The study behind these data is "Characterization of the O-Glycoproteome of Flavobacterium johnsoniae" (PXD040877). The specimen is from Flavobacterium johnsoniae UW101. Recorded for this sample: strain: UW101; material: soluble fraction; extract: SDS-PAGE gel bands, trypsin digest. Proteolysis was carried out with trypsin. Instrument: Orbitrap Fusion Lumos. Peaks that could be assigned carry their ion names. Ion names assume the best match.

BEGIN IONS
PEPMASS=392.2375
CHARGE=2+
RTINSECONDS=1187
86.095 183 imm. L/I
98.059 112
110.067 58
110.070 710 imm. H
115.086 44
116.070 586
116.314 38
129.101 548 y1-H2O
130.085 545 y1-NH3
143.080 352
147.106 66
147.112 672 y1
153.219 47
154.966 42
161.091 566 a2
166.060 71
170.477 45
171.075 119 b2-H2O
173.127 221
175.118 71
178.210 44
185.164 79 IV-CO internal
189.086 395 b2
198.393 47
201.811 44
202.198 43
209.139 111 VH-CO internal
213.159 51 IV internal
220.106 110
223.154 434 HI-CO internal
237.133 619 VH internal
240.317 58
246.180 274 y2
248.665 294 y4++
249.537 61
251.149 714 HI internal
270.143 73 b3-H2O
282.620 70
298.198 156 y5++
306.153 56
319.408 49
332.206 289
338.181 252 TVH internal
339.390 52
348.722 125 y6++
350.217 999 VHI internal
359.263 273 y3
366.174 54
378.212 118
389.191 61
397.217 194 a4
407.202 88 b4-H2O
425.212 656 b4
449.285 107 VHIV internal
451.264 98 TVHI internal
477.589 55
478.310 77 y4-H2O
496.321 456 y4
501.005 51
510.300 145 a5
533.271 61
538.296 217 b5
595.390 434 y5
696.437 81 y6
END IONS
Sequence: STVHIVK
Match confidence: high
Other contenders: none
Modified residues: none | Molecular formula: C35H62N10O10 | Theoretical neutral mass: 782.4650 Da | Mass error: -5.9 ppm | Intensity explained: 78% | From protein: MOSC domain containing protein (Fjoh_1596, A5FJI7) | Taxon: Flavobacterium johnsoniae | Measured neutral mass: 782.460 Da | Order not shown by the fragments: none